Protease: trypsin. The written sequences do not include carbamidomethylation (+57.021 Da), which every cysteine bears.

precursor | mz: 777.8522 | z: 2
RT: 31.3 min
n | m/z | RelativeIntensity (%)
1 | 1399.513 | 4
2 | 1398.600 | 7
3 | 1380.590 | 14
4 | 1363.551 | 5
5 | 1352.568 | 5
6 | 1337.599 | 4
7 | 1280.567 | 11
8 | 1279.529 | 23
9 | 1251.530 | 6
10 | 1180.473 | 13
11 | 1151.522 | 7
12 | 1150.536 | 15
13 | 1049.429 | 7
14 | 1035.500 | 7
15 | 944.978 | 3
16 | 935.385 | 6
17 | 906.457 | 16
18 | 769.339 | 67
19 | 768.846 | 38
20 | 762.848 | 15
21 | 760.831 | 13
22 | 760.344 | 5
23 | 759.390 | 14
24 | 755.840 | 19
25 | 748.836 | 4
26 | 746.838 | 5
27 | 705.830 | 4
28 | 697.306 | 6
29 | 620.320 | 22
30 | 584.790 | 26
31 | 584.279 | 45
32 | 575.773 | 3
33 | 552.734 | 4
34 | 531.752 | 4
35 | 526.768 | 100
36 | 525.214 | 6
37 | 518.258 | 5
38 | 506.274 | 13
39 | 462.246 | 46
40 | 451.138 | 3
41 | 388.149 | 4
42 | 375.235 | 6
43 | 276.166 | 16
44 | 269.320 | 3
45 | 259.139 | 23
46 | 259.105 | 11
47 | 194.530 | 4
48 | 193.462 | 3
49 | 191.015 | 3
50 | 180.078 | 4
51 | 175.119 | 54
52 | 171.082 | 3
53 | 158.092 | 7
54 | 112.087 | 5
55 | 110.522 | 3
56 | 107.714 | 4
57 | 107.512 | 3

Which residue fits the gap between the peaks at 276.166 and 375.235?
Observed 99.069, residue mass 99.068, matched to valine (V).

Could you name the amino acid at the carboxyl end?
Arginine [R].

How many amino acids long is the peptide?
13 residues.

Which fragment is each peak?
175.119	y1
276.166	y2
375.235	y3
506.274	y4
620.320	y5
462.246	y7++
526.768	y8++
584.279	y9++
705.830	y11++
259.105	b3
388.149	b4
935.385	b8
1049.429	b9
525.214	b9++
1180.473	b10
1279.529	b11
1380.590	b12
158.092	y1-NH3
259.139	y2-NH3
759.390	y6-NH3
906.457	y7-NH3
1035.500	y8-NH3
518.258	y8-NH3++
1150.536	y9-NH3
575.773	y9-NH3++
697.306	y11-NH3++
1363.551	b12-NH3
768.846	parent-H2O++
769.339	parent-NH3++
112.087	immonium R-NH3

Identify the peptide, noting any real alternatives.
{"SGNEDEFRNMVTR": "99%"}

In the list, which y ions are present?
y1, y2, y3, y4, y5, y7, y8, y9 and y11.